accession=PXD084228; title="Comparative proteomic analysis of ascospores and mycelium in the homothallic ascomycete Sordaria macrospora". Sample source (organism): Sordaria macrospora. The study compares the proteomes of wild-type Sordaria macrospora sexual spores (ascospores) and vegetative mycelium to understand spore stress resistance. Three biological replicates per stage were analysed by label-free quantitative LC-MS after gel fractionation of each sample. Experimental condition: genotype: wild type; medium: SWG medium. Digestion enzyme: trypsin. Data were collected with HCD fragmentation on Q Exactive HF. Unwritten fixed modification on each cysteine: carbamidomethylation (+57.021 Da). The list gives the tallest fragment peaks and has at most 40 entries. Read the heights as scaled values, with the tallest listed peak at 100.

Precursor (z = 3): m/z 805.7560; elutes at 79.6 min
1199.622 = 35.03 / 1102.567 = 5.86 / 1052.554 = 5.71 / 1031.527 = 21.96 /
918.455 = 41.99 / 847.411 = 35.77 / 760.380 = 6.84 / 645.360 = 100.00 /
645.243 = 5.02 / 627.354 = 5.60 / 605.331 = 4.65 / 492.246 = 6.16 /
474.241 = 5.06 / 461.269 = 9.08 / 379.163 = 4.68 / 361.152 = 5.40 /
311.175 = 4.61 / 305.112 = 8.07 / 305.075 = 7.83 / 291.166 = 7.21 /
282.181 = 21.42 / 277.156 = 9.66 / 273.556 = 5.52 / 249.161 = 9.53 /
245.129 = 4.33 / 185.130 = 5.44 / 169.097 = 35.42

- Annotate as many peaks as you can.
  291.166 -> y3 +GSK, 461.269 -> y5 +GL, 645.360 -> y7 +PS, 760.380 -> y8 +D, 847.411 -> y9 +S, 918.455 -> y10 +A, 1031.527 -> y11 +L, 1102.567 -> y12 +A, 1199.622 -> y13 +P, 277.156 -> b2 +IY, 492.246 -> b4 +NT, 605.331 -> b5 +L, 627.354 -> y7-H2O, 474.241 -> b4-H2O, 249.161 -> a2, 169.097 -> int. PA, 185.130 -> int. AL, 245.129 -> int. FP, 282.181 -> int. PAL, 361.152 -> int. YNT-H2O, 379.163 -> int. YNT

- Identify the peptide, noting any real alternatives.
  IYNTLYTSLFPALASDPSGLGSK [99%]

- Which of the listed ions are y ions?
  y3, y5, y7, y8, y9, y10, y11, y12 and y13.

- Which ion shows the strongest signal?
  What appears at m/z 645.360 is y7, namely the last 7 residues (PSGLGSK), charge 1+.

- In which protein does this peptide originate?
  Thioredoxin-like fold domain-containing protein (SMACR_05813, A0A8S8ZGF2), residues 45 to 67.

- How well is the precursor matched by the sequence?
  Using the theoretical m/z of 805.7529, one obtains an error of +3.8 ppm.